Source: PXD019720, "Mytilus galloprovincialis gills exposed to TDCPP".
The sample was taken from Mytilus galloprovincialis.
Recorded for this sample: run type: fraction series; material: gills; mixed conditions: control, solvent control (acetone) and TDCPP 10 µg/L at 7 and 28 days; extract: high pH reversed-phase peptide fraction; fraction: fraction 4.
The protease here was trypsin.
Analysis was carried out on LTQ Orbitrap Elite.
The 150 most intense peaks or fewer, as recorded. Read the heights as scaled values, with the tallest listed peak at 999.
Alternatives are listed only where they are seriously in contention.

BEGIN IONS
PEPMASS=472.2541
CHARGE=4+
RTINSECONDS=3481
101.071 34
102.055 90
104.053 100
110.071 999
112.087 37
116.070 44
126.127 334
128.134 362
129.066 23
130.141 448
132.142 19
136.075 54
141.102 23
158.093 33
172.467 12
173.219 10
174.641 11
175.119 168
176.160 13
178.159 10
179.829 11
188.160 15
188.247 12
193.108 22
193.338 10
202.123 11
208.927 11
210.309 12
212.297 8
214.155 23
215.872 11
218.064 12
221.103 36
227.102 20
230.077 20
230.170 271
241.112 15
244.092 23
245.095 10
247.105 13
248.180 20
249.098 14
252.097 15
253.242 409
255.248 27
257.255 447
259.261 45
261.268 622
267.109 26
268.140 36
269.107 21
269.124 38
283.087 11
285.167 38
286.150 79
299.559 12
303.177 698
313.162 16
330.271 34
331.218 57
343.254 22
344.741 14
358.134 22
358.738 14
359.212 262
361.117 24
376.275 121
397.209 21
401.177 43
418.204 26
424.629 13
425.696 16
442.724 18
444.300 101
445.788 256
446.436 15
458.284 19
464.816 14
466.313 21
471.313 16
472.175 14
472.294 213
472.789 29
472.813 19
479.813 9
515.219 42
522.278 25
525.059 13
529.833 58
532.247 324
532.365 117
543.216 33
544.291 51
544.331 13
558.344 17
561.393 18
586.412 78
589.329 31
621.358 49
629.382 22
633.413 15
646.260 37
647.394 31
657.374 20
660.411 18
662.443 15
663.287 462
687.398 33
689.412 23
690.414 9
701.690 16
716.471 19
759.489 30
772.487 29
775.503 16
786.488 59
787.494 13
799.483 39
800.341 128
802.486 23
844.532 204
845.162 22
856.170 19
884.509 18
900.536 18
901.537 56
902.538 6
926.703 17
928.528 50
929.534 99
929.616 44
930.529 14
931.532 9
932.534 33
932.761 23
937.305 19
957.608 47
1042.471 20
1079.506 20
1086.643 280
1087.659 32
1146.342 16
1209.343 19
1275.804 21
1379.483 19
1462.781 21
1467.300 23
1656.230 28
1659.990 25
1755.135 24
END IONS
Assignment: (+229.16)-K(+229.16)EQLEHMNDQR (98%)
Modified residues: a TMT 6/10/11-plex tag on the N-terminus and a TMT 6/10/11-plex tag on K1; Calculated mass: 1884.9882 Da; Precursor mass error: -0.5 ppm; Share of listed intensity explained: 50%; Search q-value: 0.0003; Protein: Eukaryotic translation initiation factor 3 subunit A (MGAL_10B047468, A0A8B6EYI6); Protein positions: 575-585; Organism: Mytilus galloprovincialis; Measured neutral mass: 1884.987 Da; Residues the ladder does not order: K1-E2
Fragment matches: [(110.071, "imm H"), (303.177, "y2"), (663.287, "y5"), (130.141, "reporter"), (128.134, "reporter"), (126.127, "reporter"), (532.247, "y4"), (230.170, "tag ion"), (844.532, "b3"), (175.119, "y1"), (800.341, "y6"), (104.053, "imm M"), (102.055, "imm E"), (286.150, "y2-NH3"), (957.608, "b4"), (929.616, "a4"), (401.177, "y3-NH3"), (515.219, "y4-NH3"), (285.167, "y2-H2O"), (646.260, "y5-NH3"), (112.087, "imm R-NH3"), (101.071, "imm Q"), (158.093, "y1-NH3"), (267.109, "internal-EH"), (418.204, "y3"), (361.117, "internal-MND"), (244.092, "internal-DQ"), (358.134, "internal-NDQ"), (269.107, "internal-HM"), (1042.471, "y8"), (230.077, "internal-ND"), (716.471, "b2"), (241.112, "internal-HM-CO"), (249.098, "internal-EH-H2O"), (358.738, "b2^2+")]